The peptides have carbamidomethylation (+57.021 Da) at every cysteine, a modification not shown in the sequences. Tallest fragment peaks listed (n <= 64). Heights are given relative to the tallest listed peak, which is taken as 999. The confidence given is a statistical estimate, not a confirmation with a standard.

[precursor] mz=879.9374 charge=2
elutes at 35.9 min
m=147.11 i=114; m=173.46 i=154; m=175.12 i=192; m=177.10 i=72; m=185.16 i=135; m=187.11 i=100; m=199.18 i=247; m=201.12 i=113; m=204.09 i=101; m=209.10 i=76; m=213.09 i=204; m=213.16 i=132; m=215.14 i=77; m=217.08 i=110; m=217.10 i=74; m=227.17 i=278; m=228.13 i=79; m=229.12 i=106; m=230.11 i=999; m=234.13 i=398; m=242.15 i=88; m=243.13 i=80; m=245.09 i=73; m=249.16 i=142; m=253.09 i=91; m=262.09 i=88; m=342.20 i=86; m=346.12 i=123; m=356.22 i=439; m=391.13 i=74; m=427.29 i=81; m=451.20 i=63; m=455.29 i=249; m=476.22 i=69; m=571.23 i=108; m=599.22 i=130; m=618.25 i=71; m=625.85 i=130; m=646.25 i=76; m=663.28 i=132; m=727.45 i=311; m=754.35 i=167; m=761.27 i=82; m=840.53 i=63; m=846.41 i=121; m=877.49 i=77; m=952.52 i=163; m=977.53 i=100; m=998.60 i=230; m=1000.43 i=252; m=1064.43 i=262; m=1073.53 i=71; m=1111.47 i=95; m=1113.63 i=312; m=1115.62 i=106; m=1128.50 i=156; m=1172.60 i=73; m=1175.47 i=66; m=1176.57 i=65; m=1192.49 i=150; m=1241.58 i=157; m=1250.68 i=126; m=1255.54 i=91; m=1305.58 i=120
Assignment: SEEYHDGTIPLQTLR
Confidence in the match: 99%
Theoretical neutral mass: 1757.8584 Da; Precursor error: +1.0 ppm; Share of listed intensity explained: 20%; Measured neutral mass: 1757.860 Da
Annotated peaks: y1 at 175.12 | y6 at 727.45 | y7 at 840.53 | y9 at 998.60 | y10 at 1113.63 | y11 at 1250.68 | y11^2 at 625.85 | b2 at 217.08 | b3 at 346.12 | b5 at 646.25 | b6 at 761.27 | b10-18 at 1111.47 | a5 at 618.25
Looks chimeric with: LIEVIQGENTPDEM(ox)R (2+), giving b2 at 227.17 | b3 at 356.22 | y3 at 451.20 | b4 at 455.29 | y5 at 663.28 | y9 at 1064.43 | y10 at 1192.49 | y11 at 1305.58

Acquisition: The digestion used trypsin. Setup: Orbitrap Fusion, HCD.